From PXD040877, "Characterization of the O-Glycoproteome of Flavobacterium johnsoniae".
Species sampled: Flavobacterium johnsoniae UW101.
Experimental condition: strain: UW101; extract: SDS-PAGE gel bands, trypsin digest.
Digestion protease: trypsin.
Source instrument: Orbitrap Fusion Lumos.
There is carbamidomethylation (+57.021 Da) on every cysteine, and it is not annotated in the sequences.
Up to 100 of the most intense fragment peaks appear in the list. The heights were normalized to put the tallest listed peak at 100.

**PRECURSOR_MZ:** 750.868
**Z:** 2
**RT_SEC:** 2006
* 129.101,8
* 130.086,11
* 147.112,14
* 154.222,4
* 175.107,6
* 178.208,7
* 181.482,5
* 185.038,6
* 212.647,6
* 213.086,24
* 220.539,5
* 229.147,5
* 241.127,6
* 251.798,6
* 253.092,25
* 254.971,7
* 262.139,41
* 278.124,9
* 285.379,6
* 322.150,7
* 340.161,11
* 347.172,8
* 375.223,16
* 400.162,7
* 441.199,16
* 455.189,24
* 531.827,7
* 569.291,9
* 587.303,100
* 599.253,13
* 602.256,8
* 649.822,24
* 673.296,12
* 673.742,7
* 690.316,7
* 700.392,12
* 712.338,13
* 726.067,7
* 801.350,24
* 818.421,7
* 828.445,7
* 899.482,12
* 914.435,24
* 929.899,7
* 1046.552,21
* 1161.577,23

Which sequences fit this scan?
  TTHDFAQIPDIDK | 99%

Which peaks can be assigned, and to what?
y1-H2O 129.101
y1-NH3 130.086
y1 147.112
a2 175.107
internal PD 213.086
internal HD 253.092
y2 262.139
b3-H2O 322.150
b3 340.161
internal FAQ 347.172
y3 375.223
internal HDF 400.162
internal PDID 441.199
b4 455.189
y5-H2O 569.291
y5 587.303
b5 602.256
y11++ 649.822
b6 673.296
y6 700.392
b7 801.350
y7 828.445
y8 899.482
b8 914.435
y9 1046.552
y10 1161.577

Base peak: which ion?
The m/z 587.303 peak is y5, meaning the last 5 residues (PDIDK), charge 1+.

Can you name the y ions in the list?
y1, y2, y3, y5, y6, y7, y8, y9, y10 and y11.

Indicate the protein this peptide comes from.
ABC-type nitrate/sulfonate/bicarbonate transport systems periplasmic components-like protein (Fjoh_2834, A5FG09), residues 213 to 225.